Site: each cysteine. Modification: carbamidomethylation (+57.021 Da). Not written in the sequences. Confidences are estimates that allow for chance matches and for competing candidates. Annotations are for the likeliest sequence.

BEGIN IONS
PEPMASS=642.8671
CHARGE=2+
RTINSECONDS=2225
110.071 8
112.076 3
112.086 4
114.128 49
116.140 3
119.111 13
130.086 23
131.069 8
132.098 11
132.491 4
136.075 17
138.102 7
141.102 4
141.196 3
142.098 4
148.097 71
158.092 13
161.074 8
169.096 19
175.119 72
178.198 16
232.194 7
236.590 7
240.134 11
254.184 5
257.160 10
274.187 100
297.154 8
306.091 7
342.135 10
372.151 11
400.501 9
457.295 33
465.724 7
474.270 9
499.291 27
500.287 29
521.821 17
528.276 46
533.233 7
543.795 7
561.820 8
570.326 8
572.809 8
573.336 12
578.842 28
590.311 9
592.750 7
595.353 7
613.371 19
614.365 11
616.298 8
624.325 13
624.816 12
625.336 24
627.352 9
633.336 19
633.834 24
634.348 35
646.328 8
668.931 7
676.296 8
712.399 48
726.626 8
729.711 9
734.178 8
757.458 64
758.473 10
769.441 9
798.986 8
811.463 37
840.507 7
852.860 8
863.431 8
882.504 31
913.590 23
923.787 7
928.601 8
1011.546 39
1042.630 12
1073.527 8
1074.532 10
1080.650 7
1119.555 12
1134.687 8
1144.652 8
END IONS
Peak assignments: 175.12 y1, 274.19 y2, 474.27 y4, 573.34 y5, 757.46 y7, 913.59 y8, 457.30 y8²⁺, 1042.63 y9, 521.82 y9²⁺, 578.84 y10²⁺, 614.37 y11²⁺, 372.15 b4, 528.28 b5, 712.40 b7, 811.46 b8, 882.50 b9, 1011.55 b10, 158.09 y1-NH3, 257.16 y2-NH3, 627.35 y6-NH3, 570.33 y10-NH3²⁺, 634.35 prec-NH3²⁺, 112.09 imm R-NH3
Top candidate: GANEK[Dimethyl]LAVAEVR
Confidence in the match: highly likely, 90%
Calculated mass: 1283.7197 Da
Mass error: -0.1 ppm
Matched intensity: 48%
Backbone bonds with an ion: 10 of 11
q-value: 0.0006
Observed mass: 1283.720 Da

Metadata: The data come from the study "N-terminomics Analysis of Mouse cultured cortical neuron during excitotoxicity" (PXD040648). Origin (species): Mus musculus. Conditions of this sample: strain: C57BL/6; material: primary cortical neurons (embryonic, 7 days in vitro); medium: neurobasal medium with B27; extract: N-terminal peptide enrichment (TAILS); fraction: fraction 1. Enzyme: trypsin. Instrument: LTQ Orbitrap; fragmentation: HCD.